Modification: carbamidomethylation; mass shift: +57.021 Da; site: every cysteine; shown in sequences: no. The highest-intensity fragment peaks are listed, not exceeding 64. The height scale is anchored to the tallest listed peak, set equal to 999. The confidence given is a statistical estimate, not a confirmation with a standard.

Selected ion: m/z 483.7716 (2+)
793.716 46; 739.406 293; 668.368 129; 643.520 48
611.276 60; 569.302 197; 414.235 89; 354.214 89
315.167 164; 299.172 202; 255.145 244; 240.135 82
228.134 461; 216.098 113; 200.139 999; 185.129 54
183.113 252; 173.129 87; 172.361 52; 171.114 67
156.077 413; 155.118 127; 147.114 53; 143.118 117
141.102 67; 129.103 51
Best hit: NLAVSQVVH, 0.99
Theoretical neutral mass: 965.5294 Da | Mass error: -0.8 ppm | Explained intensity: 80% | Protein: Alpha-1-antichymotrypsin (SERPINA3, P01011) | Position in protein: 351-359 | Species: Homo sapiens | Residues whose order the peaks leave open: N1-L2, S5-Q6
Peak assignments: [(143.12, "AV-CO internal"), (156.08, "y1"), (171.11, "AV internal"), (185.13, "LA internal"), (200.14, "a2"), (216.10, "SQ internal"), (228.13, "b2"), (255.15, "y2"), (299.17, "b3"), (315.17, "VSQ internal"), (354.21, "y3"), (414.24, "VSQV internal"), (569.30, "y5"), (668.37, "y6"), (739.41, "y7")]

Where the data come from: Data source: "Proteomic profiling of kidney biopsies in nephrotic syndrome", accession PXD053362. Species: Homo sapiens. Recorded for this sample: material: laser-microdissected kidney biopsy tissue (FFPE); clinical group: idiopathic nephrotic syndrome. The enzyme used for digestion was trypsin. Tandem mass spectra were obtained on Orbitrap Exploris 480 by means of HCD fragmentation.